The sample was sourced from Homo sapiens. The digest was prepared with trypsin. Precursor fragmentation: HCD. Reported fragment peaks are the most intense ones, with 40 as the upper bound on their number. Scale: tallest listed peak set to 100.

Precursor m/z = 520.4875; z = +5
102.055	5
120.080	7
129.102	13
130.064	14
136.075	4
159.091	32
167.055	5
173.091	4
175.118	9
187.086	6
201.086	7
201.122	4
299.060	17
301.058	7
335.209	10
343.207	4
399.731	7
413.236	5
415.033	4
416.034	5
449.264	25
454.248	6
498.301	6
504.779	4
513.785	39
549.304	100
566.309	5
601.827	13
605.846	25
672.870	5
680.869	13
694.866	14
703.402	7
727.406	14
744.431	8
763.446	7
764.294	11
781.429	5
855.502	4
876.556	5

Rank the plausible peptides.
LRVETQKFEAWLAEVEGRLPAR, probability 0.99

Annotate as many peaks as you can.
175.118 (y1), 343.207 (y3), 335.209 (y6(2+)), 399.731 (y7(2+)), 449.264 (y8(2+)), 513.785 (y9(2+)), 549.304 (y10(2+)), 605.846 (y11(2+)), 498.301 (b4), 727.406 (b6), 855.502 (b7), 566.309 (b9(2+)), 601.827 (b10(2+)), 694.866 (b11(2+)), 781.429 (y7-NH3), 504.779 (y9-H2O(2+)), 173.091 (int. EA-CO), 201.086 (int. EA), 413.236 (int. LAEV), 102.055 (imm. E), 120.080 (imm. F), 159.091 (imm. W)

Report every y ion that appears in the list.
y1, y3, y6, y7, y8, y9, y10 and y11.

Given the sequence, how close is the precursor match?
The m/z should be 520.4888 in theory, so the error is -2.6 ppm.

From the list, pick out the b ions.
b4, b6, b7, b9, b10 and b11.